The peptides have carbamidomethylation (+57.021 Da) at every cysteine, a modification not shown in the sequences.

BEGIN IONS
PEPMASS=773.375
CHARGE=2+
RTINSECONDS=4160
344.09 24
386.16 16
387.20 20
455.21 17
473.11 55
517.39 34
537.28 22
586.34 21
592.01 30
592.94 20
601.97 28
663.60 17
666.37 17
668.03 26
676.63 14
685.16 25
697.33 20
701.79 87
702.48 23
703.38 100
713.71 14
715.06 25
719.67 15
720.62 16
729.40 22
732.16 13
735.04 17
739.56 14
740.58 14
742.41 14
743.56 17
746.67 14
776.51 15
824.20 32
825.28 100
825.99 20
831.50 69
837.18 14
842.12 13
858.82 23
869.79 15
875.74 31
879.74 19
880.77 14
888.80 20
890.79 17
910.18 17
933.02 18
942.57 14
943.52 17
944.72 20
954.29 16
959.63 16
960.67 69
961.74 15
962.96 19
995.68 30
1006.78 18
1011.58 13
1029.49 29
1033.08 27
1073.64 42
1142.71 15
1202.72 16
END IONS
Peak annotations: y4 517.39; y5 +W 703.38; y6 +K 831.50; y7 +E 960.67; y8 +L 1073.64; y8^2 537.28; y9 +E 1202.72; y9^2 601.97; y10^2 +E 666.37; y11^2 +A 701.79; b3 +(fo)-DAE 344.09; b4 +E 473.11; b5 +L 586.34; b8 +EKW 1029.49; b9 +I 1142.71; y3-17 387.20; y7-18 942.57; y7-17 943.52; b4-18 455.21; b6-18 697.33; y7 isotope 961.74
Likeliest peptide: (fo)-DAEELEKWIQEK (fairly high, 90%)
Matched intensity: 45%
Observed mass: 1544.735 Da
Order not fixed by the main ion series: Q10-K12

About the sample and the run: Species in the dataset: Mus musculus and Rattus norvegicus. Digested with trypsin. MS2 resolution: low (0.5 m/z tolerance).